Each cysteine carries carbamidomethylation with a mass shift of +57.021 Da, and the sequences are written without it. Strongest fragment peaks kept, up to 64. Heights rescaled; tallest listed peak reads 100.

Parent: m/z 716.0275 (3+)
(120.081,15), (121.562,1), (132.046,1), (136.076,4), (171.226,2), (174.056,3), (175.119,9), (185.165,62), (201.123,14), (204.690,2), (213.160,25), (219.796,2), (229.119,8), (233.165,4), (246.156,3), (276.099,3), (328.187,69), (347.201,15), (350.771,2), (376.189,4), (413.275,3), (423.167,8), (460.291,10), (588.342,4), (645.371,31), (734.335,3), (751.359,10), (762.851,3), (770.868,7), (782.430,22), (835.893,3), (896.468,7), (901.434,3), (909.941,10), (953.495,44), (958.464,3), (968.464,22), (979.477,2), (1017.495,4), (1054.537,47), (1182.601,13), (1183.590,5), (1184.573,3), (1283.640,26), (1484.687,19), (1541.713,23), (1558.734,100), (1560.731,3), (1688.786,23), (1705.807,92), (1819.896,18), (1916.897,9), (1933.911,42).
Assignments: 175.119 (y1 +R) | 246.156 (y2 +A) | 347.201 (y3 +T) | 460.291 (y4 +I) | 782.430 (y7 +HGQ) | 896.468 (y8 +N) | 953.495 (y9 +G) | 1054.537 (y10 +T) | 1182.601 (y11 +Q) | 1283.640 (y12 +T) | 1705.807 (y15 +FGW(diox)) | 909.941 (y16++ +L) | 1933.911 (y17 +D) | 213.160 (b2 +LV) | 328.187 (b3 +D) | 588.342 (b5 +LF) | 645.371 (b6 +G) | 751.359 (b13++) | 1558.734 (b14 +G) | 1688.786 (y15-NH3) | 901.434 (y16-NH3++) | 1916.897 (y17-NH3) | 958.464 (y17-H2O++) | 1484.687 (b13-NH3) | 1541.713 (b14-NH3) | 770.868 (b14-H2O++) | 185.165 (a2) | 201.123 (internal-DL-CO) | 229.119 (internal-DL) | 276.099 (internal-GW(diox)) | 376.189 (internal-DLF) | 423.167 (internal-FGW(diox)) | 120.081 (Imm-F)
First choice: LVDLFGW(diox)TQTGNHGQITAR (probable)
Modifications: dioxidation on W7 | Monoisotopic mass: 2145.0603 Da | Mass error: +0.2 ppm | Explained intensity: 90% | Order not shown by the fragments: L1-V2

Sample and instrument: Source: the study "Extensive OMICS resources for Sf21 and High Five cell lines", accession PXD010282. The study covers Spodoptera frugiperda and Trichoplusia ni. Digestion: trypsin. Note that fragments of known charge are reported as if singly charged.